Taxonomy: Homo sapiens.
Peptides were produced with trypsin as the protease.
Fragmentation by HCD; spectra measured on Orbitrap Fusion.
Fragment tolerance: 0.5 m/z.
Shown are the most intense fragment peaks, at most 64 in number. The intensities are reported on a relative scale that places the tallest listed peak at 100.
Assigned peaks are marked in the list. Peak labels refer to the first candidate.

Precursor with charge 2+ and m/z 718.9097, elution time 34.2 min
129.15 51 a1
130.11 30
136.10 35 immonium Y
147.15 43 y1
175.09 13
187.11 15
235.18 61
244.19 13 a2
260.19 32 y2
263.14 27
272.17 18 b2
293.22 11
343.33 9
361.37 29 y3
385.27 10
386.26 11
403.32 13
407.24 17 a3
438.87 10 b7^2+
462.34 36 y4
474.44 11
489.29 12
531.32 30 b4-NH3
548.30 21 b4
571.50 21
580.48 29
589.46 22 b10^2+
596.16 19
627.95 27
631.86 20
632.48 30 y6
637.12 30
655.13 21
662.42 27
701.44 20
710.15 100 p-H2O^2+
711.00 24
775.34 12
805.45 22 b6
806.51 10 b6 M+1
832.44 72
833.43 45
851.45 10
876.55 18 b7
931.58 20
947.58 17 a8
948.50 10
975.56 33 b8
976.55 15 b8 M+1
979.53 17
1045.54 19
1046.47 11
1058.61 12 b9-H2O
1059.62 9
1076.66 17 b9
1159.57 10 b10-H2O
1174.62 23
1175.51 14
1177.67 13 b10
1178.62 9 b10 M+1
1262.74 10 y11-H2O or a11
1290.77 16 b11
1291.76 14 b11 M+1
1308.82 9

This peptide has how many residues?
A total of 12 residues.

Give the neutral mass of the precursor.
With 1.00728 as the proton mass, (m/z − 1.00728) × 2 = 1435.805 Da.

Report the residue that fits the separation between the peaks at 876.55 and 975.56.
Observed difference: 99.01. Matching residue: valine (V). Residue mass: 99.07.

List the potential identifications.
RDYLKEAVTTLK
Posterior probability: 99%

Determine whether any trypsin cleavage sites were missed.
n = 2; after R1 and K5.

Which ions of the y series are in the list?
y1, y2, y3, y4 and y6.

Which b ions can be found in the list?
b2, b4, b6, b7, b8, b9, b10 and b11.

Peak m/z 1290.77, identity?
m/z 1290.77 is b11: the first 11 residues (RDYLKEAVTTL), charge 1+.